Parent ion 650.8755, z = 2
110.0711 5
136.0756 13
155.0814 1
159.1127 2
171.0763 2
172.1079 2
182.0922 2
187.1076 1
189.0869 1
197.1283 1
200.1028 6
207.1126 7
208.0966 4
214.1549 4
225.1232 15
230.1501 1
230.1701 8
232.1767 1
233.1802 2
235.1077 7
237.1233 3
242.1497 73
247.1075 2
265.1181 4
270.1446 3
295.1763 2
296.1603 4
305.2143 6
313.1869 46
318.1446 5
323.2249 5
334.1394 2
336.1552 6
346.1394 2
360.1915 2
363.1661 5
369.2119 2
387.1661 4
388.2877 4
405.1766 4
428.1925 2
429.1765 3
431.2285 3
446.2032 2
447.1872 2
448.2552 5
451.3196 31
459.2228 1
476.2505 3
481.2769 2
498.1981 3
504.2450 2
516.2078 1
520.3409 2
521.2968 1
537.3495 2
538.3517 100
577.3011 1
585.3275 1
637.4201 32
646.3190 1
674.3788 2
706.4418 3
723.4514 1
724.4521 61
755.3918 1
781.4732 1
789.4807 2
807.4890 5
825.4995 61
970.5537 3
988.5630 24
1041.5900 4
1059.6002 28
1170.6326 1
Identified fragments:
| m/z | ion |
|---|---|
| 451.3196 | y1 +K[TMTpro] |
| 538.3517 | y2 +S |
| 637.4201 | y3 +V |
| 724.4521 | y4 +S |
| 825.4995 | y5 +T |
| 988.5630 | y6 +Y |
| 1059.6002 | y7 +A |
| 242.1497 | b2 +LQ |
| 313.1869 | b3 +A |
| 476.2505 | b4 +Y |
| 577.3011 | b5 +T |
| 520.3409 | y2-H2O |
| 706.4418 | y4-H2O |
| 807.4890 | y5-H2O |
| 970.5537 | y6-H2O |
| 1041.5900 | y7-H2O |
| 521.2968 | y7-H2O 2+ |
| 1170.6326 | y8-NH3 |
| 585.3275 | y8-H2O 2+ |
| 225.1232 | b2-NH3 |
| 295.1763 | b3-H2O |
| 296.1603 | b3-NH3 |
| 459.2228 | b4-NH3 |
| 646.3190 | b6-H2O |
| 214.1549 | a2 |
| 448.2552 | a4 |
| 159.1127 | SV-CO internal |
| 171.0763 | TS-H2O internal |
| 172.1079 | QA-CO internal |
| 187.1076 | SV internal |
| 189.0869 | TS internal |
| 200.1028 | QA internal |
| 207.1126 | AY-CO internal |
| 235.1077 | AY internal |
| 237.1233 | YT-CO internal |
| 247.1075 | YT-H2O internal |
| 265.1181 | YT internal |
| 318.1446 | AYT-H2O internal |
| 336.1552 | AYT internal |
| 363.1661 | QAY internal |
| 136.0756 | immonium Y |
| 305.2143 | tag ion |
Ranked matches: {"LQAYTSVSK[TMTpro]": 0.99}
Modified residues: a TMTpro tag on K9
Molecular formula: C52[13C]7H98N12[15N]2O18
Error: +0.4 ppm
Bonds covered: 7 of 8
Taxon: Rattus norvegicus

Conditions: Taxon: Rattus norvegicus. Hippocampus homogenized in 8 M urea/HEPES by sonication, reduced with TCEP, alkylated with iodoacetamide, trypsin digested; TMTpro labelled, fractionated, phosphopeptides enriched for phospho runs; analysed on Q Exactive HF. Recorded for this sample: material: hippocampus; time: young adult (8 weeks old at start); tmt mix: ethanol gavage and water gavage rats; fraction: 24. Protein digestion was performed with trypsin. Data were collected on Q Exactive HF.